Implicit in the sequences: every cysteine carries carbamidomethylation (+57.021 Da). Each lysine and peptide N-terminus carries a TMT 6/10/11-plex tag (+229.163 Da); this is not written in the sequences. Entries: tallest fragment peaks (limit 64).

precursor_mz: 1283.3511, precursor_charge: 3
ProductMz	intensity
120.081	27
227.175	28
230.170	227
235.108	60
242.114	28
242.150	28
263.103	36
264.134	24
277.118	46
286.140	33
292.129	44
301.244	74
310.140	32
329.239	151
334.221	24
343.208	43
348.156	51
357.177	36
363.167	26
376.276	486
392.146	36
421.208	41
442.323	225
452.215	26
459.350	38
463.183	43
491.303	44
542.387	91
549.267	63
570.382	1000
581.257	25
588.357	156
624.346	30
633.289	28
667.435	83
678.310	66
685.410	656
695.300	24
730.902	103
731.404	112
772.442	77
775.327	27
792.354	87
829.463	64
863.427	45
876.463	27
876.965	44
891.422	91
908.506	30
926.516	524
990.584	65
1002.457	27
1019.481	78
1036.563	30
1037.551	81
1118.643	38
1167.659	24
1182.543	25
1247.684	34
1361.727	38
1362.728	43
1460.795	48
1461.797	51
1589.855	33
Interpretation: VLQPPPEQENVQYAGLDFEAILLQPGSPPDK [0.99]
PTMs: only the fixed ones; Elemental formula: C170[13C]8H277N39[15N]2O53; Calculated monoisotopic mass: 3847.0450 Da; Cleavages seen: 17 of 30; Protein: Acylamino-acid-releasing enzyme (APEH, P13798); Protein positions: 467-497; Taxon: Homo sapiens; Observed mass: 3847.031 Da; Stretches of unproven order: P5-E7, Q12-L22, L23-Q24
Matched peaks: 120.081 [imm F], 227.175 [internal IL], 230.170 [tag ion], 235.108 [internal YA], 242.114 [internal PGS], 242.150 [internal LQ], 263.103 [internal DF], 264.134 [internal QY-CO], 277.118 [internal FE], 286.140 [internal GLD], 292.129 [internal QY], 301.244 [a1], 310.140 [internal PPD], 329.239 [b1], 343.208 [y4^2], 348.156 [internal FEA], 357.177 [internal AGLD], 363.167 [internal QYA], 376.276 [y1], 392.146 [internal DFE], 421.208 [internal PPPE], 442.323 [b2], 452.215 [internal PPEQ], 463.183 [internal DFEA], 491.303 [y2], 542.387 [a3], 549.267 [internal PPPEQ], 570.382 [b3], 581.257 [internal PPEQE], 588.357 [y3], 667.435 [b4], 678.310 [internal PPPEQE], 685.410 [y4], 695.300 [internal PPEQEN], 772.442 [y5], 829.463 [y6], 908.506 [y7-H2O], 926.516 [y7], 990.584 [b7], 1036.563 [y8-H2O], 1037.551 [y8-NH3], 1118.643 [b8], 1167.659 [y9], 1247.684 [b9], 1361.727 [b10], 1362.728 [b10 isotope], 1460.795 [b11], 1461.797 [b11 isotope]

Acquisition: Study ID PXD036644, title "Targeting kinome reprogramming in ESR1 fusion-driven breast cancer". Species in the dataset: Homo sapiens and Mus musculus. Sample details: material: patient-derived xenograft tumor; clinical group: ER-positive breast cancer; fraction: 04. The proteins underwent trypsin digestion. Instrument = LTQ Orbitrap; fragmentation = HCD.